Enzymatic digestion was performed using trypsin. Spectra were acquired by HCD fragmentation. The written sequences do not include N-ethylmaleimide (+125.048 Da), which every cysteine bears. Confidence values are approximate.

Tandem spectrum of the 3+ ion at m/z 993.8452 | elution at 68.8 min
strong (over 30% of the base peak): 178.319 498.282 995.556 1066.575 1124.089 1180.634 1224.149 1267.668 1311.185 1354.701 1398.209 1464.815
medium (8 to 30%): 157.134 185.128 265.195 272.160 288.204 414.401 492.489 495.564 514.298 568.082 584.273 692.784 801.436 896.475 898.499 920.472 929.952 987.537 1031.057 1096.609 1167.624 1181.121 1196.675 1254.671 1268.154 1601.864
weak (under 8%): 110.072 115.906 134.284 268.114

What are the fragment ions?
y2 +LR	288.204
y4 +PE	514.298
y7 +TSV	801.436
y8 +P	898.499
y9 +P	995.556
y9++	498.282
y10 +T	1096.609
y11 +A	1167.624
y12 +S	1254.671
y14 +PL	1464.815
y15 +H	1601.864
y19++	987.537
y20++ +S	1031.057
y21++ +A	1066.575
y22++ +D	1124.089
y23++ +L	1180.634
y24++ +S	1224.149
y25++ +S	1267.668
y26++ +S	1311.185
y27++ +S	1354.701
y28++ +S	1398.209
b2 +LA	185.128
b3 +S	272.160
a2	157.134
imm H	110.072

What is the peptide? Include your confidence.
LASSSSSLDASTASLHPLSATPPTSVPELR
Est. probability: 99%
Lower-ranked matches: -

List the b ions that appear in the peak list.
b2 and b3.

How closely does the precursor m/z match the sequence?
Calculation gives m/z 993.8472, hence an error of -2.0 ppm.

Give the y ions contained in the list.
y2, y4, y7, y8, y9, y10, y11, y12, y14, y15, y19, y20, y21, y22, y23, y24, y25, y26, y27 and y28.